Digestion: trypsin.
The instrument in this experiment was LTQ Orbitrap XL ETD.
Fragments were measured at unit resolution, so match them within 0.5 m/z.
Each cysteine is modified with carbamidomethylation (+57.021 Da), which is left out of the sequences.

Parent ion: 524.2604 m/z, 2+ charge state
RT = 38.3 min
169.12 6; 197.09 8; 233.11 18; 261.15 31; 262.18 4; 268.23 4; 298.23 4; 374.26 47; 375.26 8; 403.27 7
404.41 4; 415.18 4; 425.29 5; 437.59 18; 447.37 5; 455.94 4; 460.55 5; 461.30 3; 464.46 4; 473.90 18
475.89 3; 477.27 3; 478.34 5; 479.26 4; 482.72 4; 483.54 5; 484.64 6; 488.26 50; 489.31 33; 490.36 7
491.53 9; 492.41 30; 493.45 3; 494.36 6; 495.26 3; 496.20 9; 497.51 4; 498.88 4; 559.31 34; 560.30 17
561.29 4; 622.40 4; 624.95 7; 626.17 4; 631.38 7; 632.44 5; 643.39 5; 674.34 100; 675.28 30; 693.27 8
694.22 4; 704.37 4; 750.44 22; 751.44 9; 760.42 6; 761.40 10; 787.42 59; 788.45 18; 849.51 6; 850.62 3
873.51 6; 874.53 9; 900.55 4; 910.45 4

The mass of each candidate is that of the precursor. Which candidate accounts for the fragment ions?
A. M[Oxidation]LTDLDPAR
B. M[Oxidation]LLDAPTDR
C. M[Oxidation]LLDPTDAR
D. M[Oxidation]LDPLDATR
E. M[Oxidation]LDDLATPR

Select B (M[Oxidation]LLDAPTDR). Tally of matched b and y ions: 5 for A, 10 for B, 8 for C, 4 for D and 6 for E.

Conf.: 0.99
Fragment ions:
233.11: a(2)
261.15: b(2)
374.26: b(3)
375.26: b(3) iso1
461.30: a(4)
488.26: y(4)
559.31: y(5)
560.30: b(5)
561.29: b(5) iso1
674.34: y(6)
675.28: y(6) iso1
787.42: y(7)
788.45: y(7) iso1
873.51: b(8)
900.55: y(8)